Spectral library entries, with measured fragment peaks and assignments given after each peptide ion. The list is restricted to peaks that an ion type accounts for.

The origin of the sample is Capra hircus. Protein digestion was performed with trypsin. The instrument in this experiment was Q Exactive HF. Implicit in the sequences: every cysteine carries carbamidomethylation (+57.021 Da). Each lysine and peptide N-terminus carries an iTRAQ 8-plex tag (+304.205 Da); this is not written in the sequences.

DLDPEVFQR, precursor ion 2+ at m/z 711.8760
101.07:14 "Imm-Q"
102.06:3 "Imm-E"
112.09:4 "Imm-R-17"
158.09:4 "y1-17"
175.12:17 "y1"
227.10:10 "PE internal"
276.13:3 "FQ internal"
286.15:6 "y2-17"
305.21:11 "tag ion"
326.17:8 "LDP internal"
420.24:30 "b1"
473.24:4 "PEVF internal"
549.32:15 "y4"
648.34:27 "b3"
758.38:7 "y6-17"
775.41:100 "y6"
874.44:6 "b5"
890.45:3 "y7"
973.50:3 "b6"
1003.51:5 "y8"
Assignment confidence: very strong

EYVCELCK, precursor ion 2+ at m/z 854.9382
102.06:4 "Imm-E"
133.04:21 "Imm-C(cam)"
136.08:11 "Imm-Y"
305.21:15 "tag ion"
385.15:4 "CEL-18 internal"
389.15:6 "VCE internal"
403.16:7 "CEL internal"
406.25:12 "a1"
423.16:3 "YVC internal"
434.25:100 "b1"
451.31:26 "y1"
569.32:23 "a2"
597.32:62 "b2"
611.34:18 "y2"
668.39:16 "a3"
696.38:42 "b3"
724.43:9 "y3"
957.46:9 "a5"
985.46:34 "b5"
1013.50:11 "y5"
1098.54:16 "b6"
1258.55:3 "b7"
1275.63:6 "y7"
Assignment confidence: very strong

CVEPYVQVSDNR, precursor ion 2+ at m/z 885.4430
101.07:3 "Imm-Q"
112.09:6 "Imm-R-17"
136.08:8 "Imm-Y"
158.09:5 "y1-17"
175.12:22 "y1"
200.14:3 "VQ-28 internal"
228.13:5 "VQ internal"
233.13:9 "PY-28 internal"
261.12:15 "PY internal"
272.14:22 "y2-17"
289.16:100 "y2"
327.20:2 "VQV internal"
360.19:11 "PYV internal"
386.18:2 "y3-18"
387.16:3 "y3-17"
391.20:2 "YVQ internal"
404.19:4 "y3"
437.24:15 "a1"
465.24:52 "b1"
474.19:3 "y4-17"
488.25:17 "PYVQ internal"
489.23:3 "VEPY internal"
491.22:8 "y4"
536.31:13 "a2"
564.31:19 "b2"
573.26:4 "y5-17"
587.32:5 "PYVQV internal"
590.29:9 "y5"
665.36:9 "a3"
693.35:36 "b3"
701.32:5 "y6-17"
718.35:11 "y6"
817.42:8 "y7"
953.46:12 "b5"
980.48:6 "y8"
1052.54:6 "b6"
1059.52:4 "y9-18"
1060.51:6 "y9-17"
1077.53:71 "y9"
1180.59:3 "b7"
1188.57:8 "y10-18"
1206.57:18 "y10"
1305.64:20 "y11"
Assignment confidence: very strong